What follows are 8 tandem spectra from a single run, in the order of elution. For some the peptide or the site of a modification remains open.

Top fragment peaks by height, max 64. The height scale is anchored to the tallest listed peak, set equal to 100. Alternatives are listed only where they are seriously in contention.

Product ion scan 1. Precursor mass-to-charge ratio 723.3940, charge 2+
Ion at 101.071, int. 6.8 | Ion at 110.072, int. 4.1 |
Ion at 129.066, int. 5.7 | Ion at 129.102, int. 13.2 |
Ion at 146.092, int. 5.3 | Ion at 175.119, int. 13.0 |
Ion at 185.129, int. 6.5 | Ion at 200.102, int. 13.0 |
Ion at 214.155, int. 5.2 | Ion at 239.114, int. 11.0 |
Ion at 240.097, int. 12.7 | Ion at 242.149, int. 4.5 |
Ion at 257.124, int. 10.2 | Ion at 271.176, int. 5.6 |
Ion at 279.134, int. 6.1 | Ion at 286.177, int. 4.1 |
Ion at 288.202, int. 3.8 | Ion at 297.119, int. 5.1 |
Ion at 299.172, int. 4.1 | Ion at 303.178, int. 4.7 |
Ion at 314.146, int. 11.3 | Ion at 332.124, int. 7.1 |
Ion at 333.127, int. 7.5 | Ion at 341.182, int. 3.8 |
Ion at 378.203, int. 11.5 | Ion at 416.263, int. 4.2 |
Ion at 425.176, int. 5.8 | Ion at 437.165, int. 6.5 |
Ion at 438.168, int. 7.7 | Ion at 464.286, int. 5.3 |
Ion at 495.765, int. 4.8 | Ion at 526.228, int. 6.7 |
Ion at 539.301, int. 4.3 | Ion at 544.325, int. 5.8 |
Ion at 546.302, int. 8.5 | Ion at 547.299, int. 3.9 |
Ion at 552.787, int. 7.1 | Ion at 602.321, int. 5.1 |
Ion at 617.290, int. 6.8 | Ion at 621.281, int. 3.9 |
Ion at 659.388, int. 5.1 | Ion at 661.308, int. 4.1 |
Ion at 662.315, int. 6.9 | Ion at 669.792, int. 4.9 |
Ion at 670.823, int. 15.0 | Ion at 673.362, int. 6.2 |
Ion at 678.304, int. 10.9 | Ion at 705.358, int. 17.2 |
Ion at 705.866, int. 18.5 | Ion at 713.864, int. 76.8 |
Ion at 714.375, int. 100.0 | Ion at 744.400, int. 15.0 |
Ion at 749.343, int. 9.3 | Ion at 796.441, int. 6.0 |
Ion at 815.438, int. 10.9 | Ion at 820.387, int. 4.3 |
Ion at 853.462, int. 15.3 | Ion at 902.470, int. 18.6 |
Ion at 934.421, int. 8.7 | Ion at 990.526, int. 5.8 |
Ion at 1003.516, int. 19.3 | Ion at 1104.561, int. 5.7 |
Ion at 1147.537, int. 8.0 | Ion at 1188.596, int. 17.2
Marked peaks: {"a1+": 101.07, "Imm-H": 110.07, "y1+": 175.12, "a2+": 214.16, "b2+": 242.15, "y9++": 495.77, "y5+": 546.30, "y5+ isotope": 547.30, "y10++": 552.79, "y11++": 602.32, "y6+": 659.39, "parent-NH3++": 714.38, "y7+": 796.44, "y8+": 853.46, "y9+": 990.53, "y10+": 1104.56}
Assignment: QLVNHGHLTVNGR picked at isotope +1 (confidence 0.98)
Calculated mass: 1443.7695 Da; Observed mass: 1444.773 Da (M+1 peak)

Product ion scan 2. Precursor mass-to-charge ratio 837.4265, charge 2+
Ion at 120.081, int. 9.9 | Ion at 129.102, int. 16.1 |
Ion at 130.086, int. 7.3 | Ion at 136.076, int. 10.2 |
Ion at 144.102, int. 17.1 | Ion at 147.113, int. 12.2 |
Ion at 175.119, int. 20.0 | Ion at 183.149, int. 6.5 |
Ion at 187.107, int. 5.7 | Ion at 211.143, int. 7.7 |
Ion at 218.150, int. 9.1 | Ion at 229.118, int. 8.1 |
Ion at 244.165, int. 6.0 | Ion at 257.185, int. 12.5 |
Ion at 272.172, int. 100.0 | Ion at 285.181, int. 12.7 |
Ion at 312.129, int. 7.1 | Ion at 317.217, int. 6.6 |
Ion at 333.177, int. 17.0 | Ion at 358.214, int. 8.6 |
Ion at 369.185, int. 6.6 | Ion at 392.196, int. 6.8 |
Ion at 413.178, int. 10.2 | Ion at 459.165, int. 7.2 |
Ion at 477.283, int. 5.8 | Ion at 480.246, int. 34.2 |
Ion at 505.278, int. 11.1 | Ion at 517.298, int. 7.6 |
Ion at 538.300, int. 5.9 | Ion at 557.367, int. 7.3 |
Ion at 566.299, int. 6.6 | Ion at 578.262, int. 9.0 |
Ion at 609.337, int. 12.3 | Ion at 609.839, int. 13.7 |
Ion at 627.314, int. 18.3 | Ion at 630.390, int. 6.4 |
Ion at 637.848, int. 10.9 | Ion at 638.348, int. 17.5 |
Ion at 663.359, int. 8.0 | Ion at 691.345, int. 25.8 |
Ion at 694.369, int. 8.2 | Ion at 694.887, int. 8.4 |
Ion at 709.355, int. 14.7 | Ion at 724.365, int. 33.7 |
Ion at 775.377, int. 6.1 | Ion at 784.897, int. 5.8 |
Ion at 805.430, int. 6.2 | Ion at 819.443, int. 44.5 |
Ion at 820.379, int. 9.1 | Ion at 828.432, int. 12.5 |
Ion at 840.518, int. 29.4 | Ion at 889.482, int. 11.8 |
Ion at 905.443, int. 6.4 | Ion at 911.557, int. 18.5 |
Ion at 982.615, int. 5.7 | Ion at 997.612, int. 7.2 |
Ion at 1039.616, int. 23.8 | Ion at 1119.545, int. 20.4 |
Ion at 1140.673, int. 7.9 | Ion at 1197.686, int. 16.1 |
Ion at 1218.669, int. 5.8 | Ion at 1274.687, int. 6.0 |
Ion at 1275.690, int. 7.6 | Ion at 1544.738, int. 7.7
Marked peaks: {"y1-H2O+": 129.10, "y1-NH3+": 130.09, "y1+": 147.11, "y2+": 218.15, "b5-CH4SO+": 312.13, "y3+": 317.22, "b6-CH4SO+": 413.18, "b6-H2O+": 459.17, "y5+": 517.30, "y6+": 630.39, "parent-CH4SO++": 805.43, "parent-H2O++": 828.43, "y8+": 840.52, "y9+": 911.56, "y11+": 1039.62, "y12+": 1140.67, "y13+": 1197.69}
Assignment: GM[+15.9949]GGGTGTGAAPILAEVAK (confidence 0.99)
Calculated mass: 1672.8454 Da; Precursor error: -4.2 ppm; Observed mass: 1672.838 Da

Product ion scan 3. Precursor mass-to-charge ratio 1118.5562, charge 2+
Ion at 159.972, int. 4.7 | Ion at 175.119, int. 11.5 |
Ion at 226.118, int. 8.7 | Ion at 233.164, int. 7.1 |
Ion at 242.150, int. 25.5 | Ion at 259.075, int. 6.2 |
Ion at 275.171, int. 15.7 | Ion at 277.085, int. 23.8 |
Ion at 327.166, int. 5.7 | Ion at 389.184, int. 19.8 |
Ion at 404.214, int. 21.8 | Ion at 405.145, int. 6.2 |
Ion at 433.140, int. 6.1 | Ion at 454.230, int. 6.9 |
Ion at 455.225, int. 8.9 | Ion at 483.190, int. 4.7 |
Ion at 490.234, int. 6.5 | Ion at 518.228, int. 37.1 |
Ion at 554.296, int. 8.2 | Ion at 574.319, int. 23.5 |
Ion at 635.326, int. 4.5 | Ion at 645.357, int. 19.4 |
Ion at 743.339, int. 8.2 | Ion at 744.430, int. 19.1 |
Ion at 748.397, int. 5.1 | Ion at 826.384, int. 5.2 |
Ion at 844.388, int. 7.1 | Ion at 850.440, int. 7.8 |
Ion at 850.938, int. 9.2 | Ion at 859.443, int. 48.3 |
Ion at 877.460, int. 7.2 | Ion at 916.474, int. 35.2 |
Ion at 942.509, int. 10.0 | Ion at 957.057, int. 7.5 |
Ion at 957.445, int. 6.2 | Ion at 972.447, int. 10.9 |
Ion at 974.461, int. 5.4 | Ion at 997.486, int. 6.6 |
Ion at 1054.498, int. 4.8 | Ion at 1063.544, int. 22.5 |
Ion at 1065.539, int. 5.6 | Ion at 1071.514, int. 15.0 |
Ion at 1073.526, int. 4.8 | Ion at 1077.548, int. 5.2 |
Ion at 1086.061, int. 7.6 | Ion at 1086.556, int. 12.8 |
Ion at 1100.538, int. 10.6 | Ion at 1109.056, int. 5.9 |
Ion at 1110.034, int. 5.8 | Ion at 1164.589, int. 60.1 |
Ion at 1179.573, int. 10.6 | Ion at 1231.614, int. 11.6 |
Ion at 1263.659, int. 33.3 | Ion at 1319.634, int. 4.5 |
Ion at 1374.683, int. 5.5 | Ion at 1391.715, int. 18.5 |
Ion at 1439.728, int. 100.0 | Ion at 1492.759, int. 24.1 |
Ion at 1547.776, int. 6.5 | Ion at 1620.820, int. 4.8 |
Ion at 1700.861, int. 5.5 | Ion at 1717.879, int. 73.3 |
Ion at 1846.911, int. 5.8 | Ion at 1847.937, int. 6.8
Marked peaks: {"internal PQ": 226.12, "b2+": 242.15, "internal M[+15.9949]E-H2O": 259.08, "y3+": 275.17, "internal M[+15.9949]E": 277.09, "internal PQT": 327.17, "b3+": 389.18, "y4+": 404.21, "internal QM[+15.9949]E": 405.15, "b4-CH4SO+": 454.23, "internal PQTQ": 455.23, "a4+": 490.23, "b4+": 518.23, "internal PQTQV": 554.30, "y6+": 574.32, "y7+": 645.36, "b6+": 743.34, "y8+": 744.43, "b7-H2O+": 826.38, "b7+": 844.39, "y17-H2O++": 850.44, "y17-H2O++ isotope": 850.94, "y10+": 916.47, "b8+": 972.45, "y19++": 997.49, "y11+": 1063.54, "b9+": 1071.51, "parent-CH4SO++": 1086.06, "parent-CH4SO++ isotope": 1086.56, "parent-H2O++": 1109.06, "y12+": 1164.59, "y13+": 1263.66, "b11+": 1319.63, "y14-NH3+": 1374.68, "y14+": 1391.72, "y15+": 1492.76, "y16+": 1620.82, "y17+": 1717.88, "y18+": 1846.91, "y18+ isotope": 1847.94}
Assignment: LQM[+15.9949]EPQTQVTFGDVAGIEGAK picked at isotope +1 (confidence 0.99)
Calculated mass: 2234.0889 Da; Observed mass: 2235.098 Da (M+1 peak)

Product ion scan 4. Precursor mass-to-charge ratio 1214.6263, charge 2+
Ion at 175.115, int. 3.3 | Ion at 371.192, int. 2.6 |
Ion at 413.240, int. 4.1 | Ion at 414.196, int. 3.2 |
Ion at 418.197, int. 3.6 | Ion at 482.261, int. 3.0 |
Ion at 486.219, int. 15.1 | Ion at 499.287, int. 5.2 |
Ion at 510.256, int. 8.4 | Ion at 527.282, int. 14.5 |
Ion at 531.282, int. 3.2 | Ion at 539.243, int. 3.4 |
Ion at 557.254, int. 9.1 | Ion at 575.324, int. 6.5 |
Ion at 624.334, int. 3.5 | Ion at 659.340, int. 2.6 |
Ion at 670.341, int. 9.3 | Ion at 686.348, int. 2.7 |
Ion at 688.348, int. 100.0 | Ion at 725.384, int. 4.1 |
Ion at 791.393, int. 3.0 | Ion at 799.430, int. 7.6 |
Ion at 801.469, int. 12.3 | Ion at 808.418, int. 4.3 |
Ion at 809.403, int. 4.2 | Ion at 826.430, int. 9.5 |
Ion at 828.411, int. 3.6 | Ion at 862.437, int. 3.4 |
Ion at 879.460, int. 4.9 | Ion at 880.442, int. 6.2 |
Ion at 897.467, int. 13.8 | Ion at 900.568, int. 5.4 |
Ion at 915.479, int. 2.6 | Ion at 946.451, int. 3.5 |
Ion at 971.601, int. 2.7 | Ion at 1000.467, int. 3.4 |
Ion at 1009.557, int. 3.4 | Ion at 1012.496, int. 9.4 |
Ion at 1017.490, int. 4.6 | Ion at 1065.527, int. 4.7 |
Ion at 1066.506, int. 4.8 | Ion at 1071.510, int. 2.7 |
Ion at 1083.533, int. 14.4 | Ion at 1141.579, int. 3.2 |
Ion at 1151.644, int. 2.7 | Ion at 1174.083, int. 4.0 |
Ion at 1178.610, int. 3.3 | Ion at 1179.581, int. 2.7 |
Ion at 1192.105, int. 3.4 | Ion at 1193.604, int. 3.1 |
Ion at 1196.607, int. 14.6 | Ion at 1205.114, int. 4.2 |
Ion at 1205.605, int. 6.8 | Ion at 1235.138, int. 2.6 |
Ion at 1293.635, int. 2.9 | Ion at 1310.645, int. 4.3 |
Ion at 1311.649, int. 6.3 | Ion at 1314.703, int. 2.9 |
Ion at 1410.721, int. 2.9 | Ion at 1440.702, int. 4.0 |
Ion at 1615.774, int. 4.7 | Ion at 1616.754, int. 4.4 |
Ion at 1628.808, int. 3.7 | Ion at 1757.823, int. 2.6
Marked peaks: {"b6+": 686.35, "b7+": 799.43, "y16-H2O++": 862.44, "b8-NH3+": 879.46, "b9+": 1009.56, "b11+": 1151.64, "parent-H2O++": 1205.11, "parent-NH3++": 1205.61, "b12+": 1314.70, "b13-H2O+": 1410.72, "y15+": 1628.81}
Assignment: LRGETELPIAAYNVSGEYAM[+15.9949]VK picked at isotope +1 (confidence 0.60); another sequence or form (confidence 0.40)
Observed mass: 2427.238 Da (M+1 peak)

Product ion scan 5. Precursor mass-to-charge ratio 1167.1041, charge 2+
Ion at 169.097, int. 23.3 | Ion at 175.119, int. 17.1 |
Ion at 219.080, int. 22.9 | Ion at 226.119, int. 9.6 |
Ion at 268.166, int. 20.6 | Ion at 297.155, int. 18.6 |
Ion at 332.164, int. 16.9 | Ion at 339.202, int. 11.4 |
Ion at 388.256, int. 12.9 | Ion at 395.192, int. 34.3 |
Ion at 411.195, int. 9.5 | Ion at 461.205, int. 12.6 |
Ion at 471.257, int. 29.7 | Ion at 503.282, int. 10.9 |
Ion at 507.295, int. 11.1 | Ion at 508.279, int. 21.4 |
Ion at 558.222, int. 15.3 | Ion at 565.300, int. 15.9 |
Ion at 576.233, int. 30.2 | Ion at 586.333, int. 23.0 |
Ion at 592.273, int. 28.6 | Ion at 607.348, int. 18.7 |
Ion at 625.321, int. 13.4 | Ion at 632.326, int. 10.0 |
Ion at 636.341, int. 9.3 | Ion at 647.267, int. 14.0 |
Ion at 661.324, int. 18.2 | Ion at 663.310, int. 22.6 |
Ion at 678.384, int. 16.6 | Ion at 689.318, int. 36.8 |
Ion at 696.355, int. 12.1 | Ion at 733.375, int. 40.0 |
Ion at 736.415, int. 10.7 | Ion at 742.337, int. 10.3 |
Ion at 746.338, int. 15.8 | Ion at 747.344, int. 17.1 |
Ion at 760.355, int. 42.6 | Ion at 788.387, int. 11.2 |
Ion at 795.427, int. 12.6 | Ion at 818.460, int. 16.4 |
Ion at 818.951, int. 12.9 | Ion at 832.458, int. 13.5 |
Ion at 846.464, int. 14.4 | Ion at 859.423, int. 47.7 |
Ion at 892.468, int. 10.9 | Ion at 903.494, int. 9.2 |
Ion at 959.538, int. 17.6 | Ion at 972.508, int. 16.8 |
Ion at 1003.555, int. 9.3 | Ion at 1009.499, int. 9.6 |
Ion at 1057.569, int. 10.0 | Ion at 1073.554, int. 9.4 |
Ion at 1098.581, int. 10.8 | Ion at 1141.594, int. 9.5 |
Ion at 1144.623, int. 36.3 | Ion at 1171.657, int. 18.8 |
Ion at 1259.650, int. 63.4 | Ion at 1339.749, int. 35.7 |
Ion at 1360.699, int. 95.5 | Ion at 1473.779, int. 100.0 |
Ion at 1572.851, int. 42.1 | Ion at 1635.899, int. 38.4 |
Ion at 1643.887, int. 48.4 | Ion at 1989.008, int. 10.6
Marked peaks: {"b2+": 219.08, "b3-CH4SO+": 268.17, "b3+": 332.16, "y4+": 388.26, "b4+": 461.21, "y5+": 503.28, "b5-H2O+": 558.22, "b5+": 576.23, "b6-CH4SO+": 625.32, "y6+": 632.33, "a6+": 661.32, "b6+": 689.32, "b7-CH4SO+": 696.36, "y7+": 733.38, "b7-H2O+": 742.34, "b7+": 760.36, "b8-CH4SO+": 795.43, "y8+": 846.46, "b8+": 859.42, "y9+": 959.54, "b9+": 972.51, "y20++": 1057.57, "b10+": 1073.55, "y11+": 1144.62, "y12+": 1259.65, "y13+": 1360.70, "y14+": 1473.78, "y15+": 1572.85, "y16+": 1643.89}
Assignment: AM[+15.9949]LEDIAVLTN[+0.9840]GQLITEDAGLK picked at isotope +1 (confidence 0.90)
Calculated mass: 2331.1879 Da; Observed mass: 2332.194 Da (M+1 peak)

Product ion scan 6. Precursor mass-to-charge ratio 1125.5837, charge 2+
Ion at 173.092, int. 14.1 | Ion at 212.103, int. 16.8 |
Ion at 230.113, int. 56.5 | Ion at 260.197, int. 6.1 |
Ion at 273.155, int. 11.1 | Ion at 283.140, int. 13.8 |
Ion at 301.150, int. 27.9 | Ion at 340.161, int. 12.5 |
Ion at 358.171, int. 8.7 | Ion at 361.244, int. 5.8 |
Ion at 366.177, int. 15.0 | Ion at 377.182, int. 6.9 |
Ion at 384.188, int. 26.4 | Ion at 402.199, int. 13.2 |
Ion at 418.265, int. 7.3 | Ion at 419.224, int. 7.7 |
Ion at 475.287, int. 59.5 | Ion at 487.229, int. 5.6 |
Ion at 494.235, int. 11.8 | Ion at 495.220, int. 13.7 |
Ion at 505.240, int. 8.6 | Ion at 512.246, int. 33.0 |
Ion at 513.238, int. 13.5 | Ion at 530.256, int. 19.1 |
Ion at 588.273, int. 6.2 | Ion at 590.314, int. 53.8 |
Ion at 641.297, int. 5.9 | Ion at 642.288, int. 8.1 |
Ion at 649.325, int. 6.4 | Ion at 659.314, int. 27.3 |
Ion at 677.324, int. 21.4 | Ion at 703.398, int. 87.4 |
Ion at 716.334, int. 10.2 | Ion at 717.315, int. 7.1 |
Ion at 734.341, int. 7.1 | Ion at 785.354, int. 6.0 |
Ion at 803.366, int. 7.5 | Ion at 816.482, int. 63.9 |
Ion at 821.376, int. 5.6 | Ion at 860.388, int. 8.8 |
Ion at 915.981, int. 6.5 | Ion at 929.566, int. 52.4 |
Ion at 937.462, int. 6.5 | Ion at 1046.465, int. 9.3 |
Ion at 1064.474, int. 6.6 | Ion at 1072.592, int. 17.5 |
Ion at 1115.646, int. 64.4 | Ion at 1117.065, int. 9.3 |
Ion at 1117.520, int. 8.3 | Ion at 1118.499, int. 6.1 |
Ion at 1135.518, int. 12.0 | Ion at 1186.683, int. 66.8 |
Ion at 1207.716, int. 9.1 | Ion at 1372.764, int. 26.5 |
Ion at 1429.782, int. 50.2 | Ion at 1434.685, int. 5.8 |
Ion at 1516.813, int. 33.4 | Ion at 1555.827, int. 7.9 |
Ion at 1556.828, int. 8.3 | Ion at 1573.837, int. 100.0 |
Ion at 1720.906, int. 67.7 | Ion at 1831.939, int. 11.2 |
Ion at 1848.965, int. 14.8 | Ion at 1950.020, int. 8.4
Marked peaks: -
Assignment: none found
Observed mass: 2249.153 Da

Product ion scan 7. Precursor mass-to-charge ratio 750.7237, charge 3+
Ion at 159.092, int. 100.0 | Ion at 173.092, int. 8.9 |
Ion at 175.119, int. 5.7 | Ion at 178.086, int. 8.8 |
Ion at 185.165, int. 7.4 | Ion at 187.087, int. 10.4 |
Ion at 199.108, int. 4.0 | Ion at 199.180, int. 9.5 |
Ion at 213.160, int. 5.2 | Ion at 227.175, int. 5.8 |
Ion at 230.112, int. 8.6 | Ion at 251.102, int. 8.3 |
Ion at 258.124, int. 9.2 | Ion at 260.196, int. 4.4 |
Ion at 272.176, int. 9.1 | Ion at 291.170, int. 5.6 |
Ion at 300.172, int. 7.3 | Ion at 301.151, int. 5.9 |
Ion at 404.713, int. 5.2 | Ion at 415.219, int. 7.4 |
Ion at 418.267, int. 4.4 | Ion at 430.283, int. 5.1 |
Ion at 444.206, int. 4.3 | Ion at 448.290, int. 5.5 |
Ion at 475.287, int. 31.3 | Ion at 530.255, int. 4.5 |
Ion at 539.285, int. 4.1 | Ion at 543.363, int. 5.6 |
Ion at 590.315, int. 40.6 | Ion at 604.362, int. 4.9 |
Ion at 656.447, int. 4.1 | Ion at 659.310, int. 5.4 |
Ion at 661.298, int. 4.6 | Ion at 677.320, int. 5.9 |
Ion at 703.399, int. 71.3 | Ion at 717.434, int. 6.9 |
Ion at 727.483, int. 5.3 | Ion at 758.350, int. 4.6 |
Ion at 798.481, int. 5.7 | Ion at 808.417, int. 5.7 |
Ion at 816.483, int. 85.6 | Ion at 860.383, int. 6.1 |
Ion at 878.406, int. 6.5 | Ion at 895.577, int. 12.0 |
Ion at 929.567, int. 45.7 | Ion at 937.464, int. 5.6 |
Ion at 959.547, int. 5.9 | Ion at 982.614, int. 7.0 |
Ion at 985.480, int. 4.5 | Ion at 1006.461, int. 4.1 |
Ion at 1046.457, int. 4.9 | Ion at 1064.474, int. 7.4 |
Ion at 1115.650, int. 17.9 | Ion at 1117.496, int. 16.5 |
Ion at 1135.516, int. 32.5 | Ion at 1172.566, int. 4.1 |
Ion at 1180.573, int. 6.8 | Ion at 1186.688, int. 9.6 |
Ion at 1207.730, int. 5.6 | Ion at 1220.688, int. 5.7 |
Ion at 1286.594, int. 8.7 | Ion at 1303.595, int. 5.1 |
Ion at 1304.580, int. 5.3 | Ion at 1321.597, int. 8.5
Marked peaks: -
Assignment: unassigned
Observed mass: 2249.149 Da

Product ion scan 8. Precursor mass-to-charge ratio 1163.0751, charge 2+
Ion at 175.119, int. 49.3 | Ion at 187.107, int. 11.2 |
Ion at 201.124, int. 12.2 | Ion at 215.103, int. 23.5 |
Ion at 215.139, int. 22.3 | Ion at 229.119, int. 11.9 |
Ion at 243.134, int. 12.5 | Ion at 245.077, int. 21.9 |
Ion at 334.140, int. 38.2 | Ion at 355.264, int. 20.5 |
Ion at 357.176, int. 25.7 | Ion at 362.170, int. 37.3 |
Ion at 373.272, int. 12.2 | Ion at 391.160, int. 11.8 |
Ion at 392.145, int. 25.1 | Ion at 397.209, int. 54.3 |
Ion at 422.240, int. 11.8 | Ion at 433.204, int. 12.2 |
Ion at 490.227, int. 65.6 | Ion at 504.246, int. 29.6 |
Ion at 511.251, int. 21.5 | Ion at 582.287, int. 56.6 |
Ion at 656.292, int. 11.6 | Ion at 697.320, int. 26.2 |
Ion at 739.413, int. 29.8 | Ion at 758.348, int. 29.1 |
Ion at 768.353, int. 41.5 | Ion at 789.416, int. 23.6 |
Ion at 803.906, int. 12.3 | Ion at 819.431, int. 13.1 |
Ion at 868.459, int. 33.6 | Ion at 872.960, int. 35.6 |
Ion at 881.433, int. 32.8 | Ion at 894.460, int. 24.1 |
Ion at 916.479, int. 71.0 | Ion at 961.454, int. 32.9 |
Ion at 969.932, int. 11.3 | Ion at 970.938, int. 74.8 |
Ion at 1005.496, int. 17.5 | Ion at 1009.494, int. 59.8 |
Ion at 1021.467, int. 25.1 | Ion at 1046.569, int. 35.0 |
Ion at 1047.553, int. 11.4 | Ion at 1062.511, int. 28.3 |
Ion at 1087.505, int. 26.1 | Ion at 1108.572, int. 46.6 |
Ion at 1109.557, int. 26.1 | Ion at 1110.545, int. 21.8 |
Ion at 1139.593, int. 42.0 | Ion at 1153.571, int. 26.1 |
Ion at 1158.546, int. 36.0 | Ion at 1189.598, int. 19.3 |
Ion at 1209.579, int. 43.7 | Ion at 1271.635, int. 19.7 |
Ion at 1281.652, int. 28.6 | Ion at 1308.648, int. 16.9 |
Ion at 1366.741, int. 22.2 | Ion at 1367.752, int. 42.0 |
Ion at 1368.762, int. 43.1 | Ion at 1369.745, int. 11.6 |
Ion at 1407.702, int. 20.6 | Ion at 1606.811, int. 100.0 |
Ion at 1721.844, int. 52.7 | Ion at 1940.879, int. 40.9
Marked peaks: {"a2+": 187.11, "b2+": 215.10, "internal EFG": 334.14, "internal EQV": 357.18, "b3+": 362.17, "y3+": 422.24, "b4+": 433.20, "b5+": 490.23, "internal QVEF": 504.25, "y6+": 739.41, "y14++": 803.91, "y7+": 868.46, "parent-H2O++": 1153.57, "y11+": 1281.65, "y14+": 1606.81, "y15+": 1721.84}
Assignment: DVFAGIDPDLGEQVEFGLFQK picked at isotope +1 (confidence 0.99)
Calculated mass: 2323.1372 Da; Observed mass: 2324.136 Da (M+1 peak)

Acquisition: enzyme=trypsin. The fragmentation method was HCD, and the measurements were made on Q Exactive.